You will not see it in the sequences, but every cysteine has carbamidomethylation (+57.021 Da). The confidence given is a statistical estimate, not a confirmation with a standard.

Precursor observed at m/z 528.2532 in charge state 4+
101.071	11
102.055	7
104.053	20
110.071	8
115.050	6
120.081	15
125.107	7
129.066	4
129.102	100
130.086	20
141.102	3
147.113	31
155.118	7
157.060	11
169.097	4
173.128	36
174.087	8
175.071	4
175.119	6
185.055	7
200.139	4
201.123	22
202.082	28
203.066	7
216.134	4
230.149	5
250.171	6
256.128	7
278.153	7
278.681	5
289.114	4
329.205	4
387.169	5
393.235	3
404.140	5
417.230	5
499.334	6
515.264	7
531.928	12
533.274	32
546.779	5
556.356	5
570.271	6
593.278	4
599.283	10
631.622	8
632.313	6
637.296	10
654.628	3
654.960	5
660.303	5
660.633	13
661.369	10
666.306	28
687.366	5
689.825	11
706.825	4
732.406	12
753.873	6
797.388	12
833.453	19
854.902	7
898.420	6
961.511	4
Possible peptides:
* LSNSN[+0.9840]SKDGNMQTAKPSAMK (prob. 95%)
Modifications: deamidation on N5
Molecular formula: C84H144N26O33S2
Calculated monoisotopic mass: 2108.9831 Da
Precursor mass error: +0.3 ppm
Source protein: DNA ligase 3 (LIG3, P49916)
Position in protein: 884-903
Species: Homo sapiens
Order not fixed by the main ion series: G9-N10, P16-A18
Annotated peaks:
101.071	11 <imm. Q>
102.055	7 <none>
104.053	20 <imm. M>
110.071	8 <none>
115.050	6 <none>
120.081	15 <none>
125.107	7 <none>
129.066	4 <none>
129.102	100 <y1-H2O>
130.086	20 <y1-NH3>
141.102	3 <none>
147.113	31 <y1>
155.118	7 <none>
157.060	11 <none>
169.097	4 <none>
173.128	36 <a2>
174.087	8 <internal-SN-CO>
175.071	4 <internal-SN[+0.9840]-CO>
175.119	6 <none>
185.055	7 <internal-SN[+0.9840]-H2O>
200.139	4 <internal-AK>
201.123	22 <b2>
202.082	28 <internal-SN>
203.066	7 <internal-SN[+0.9840]>
216.134	4 <internal-SK>
230.149	5 <none>
250.171	6 <none>
256.128	7 <internal-PSA>
278.153	7 <y2>
278.681	5 <none>
289.114	4 <internal-SNS>
329.205	4 <none>
387.169	5 <internal-PSAM>
393.235	3 <none>
404.140	5 <internal-SNSN[+0.9840]>
417.230	5 <y8++>
499.334	6 <none>
515.264	7 <y5-H2O>
531.928	12 <y15+++>
533.274	32 <y5>
546.779	5 <y10++>
556.356	5 <none>
570.271	6 <y16+++>
593.278	4 <none>
599.283	10 <y17+++>
631.622	8 <none>
632.313	6 <y12++>
637.296	10 <y18+++>
654.628	3 <none>
654.960	5 <none>
660.303	5 <none>
660.633	13 <none>
661.369	10 <y6>
666.306	28 <y19+++>
687.366	5 <none>
689.825	11 <y13++>
706.825	4 <none>
732.406	12 <y7>
753.873	6 <y14++>
797.388	12 <y15++>
833.453	19 <y8>
854.902	7 <y16++>
898.420	6 <y17++>
961.511	4 <y9>

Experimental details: The sample was sourced from Homo sapiens. Conditions of this sample: method: strong cation exchange fractionation; extract: strong cation exchange peptide fraction; fraction: SCX fraction 4. Protein cleavage by trypsin. Fragmented using HCD.